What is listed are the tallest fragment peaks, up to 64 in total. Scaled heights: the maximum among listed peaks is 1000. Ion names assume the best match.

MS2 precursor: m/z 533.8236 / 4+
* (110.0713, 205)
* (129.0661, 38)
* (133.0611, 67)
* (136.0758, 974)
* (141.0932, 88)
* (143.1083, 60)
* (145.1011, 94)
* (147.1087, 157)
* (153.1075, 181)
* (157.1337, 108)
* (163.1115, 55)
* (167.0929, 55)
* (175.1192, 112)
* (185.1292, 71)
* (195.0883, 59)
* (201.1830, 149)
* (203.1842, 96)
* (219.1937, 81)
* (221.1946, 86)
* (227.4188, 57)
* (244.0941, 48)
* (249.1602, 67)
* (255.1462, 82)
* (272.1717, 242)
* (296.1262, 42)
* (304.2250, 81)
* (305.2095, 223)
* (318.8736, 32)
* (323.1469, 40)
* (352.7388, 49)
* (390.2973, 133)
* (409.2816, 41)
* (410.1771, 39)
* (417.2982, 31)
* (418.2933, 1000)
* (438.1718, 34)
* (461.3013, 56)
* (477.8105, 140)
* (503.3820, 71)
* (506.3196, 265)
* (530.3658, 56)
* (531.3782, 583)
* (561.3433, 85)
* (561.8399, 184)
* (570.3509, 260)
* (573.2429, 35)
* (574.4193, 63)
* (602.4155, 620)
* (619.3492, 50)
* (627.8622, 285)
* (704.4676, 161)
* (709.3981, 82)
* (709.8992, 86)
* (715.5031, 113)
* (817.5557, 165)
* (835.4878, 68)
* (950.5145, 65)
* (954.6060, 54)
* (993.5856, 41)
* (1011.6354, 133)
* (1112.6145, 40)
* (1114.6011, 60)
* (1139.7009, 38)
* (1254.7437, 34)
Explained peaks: 110.0713 immonium H, 136.0758 immonium Y, 157.1337 int(LA-CO), 167.0929 int(GH-CO), 175.1192 y1, 185.1292 int(LA), 195.0883 int(GH), 244.0941 int(N[Deamidated]Q), 255.1462 y2-NH3, 272.1717 y2, 305.2095 whole tag, 318.8736 y5^3, 323.1469 int(QGH), 352.7388 y3^2, 390.2973 a1, 409.2816 y4^2, 418.2933 b1, 438.1718 int(N[Deamidated]QGH), 477.8105 y5^2, 503.3820 a2, 506.3196 y6^2, 531.3782 b2, 561.8399 y7-NH3^2, 570.3509 y7^2, 574.4193 a3, 602.4155 b3, 619.3492 y8-NH3^2, 627.8622 y8^2, 704.4676 y3, 709.3981 y9^2, 709.8992 y9^2 M+1, 715.5031 b4, 817.5557 y4, 954.6060 y5, 993.5856 b6, 1011.6354 y6, 1139.7009 y7
Putative peptide: [iTRAQ8plex]-LLALYN[Deamidated]QGHIK[iTRAQ8plex]PR - 99%
Theoretical neutral mass: 2131.2727 Da | Mass error: -3.5 ppm | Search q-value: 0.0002 | Protein match: Synaptic vesicle membrane protein VAT-1 homolog (VAT1, A0A452EGM8) | Protein positions: 354-366 | Organism: Capra hircus | Residues whose order the peaks leave open: none

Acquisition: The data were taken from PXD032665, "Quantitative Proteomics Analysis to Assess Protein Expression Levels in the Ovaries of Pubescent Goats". organism=Capra hircus. Conditions of this sample: strain: Anhui white goat; material: ovary; itraq mix: prepubertal and pubertal ovaries. The proteins underwent trypsin digestion. Instrument used: Q Exactive HF.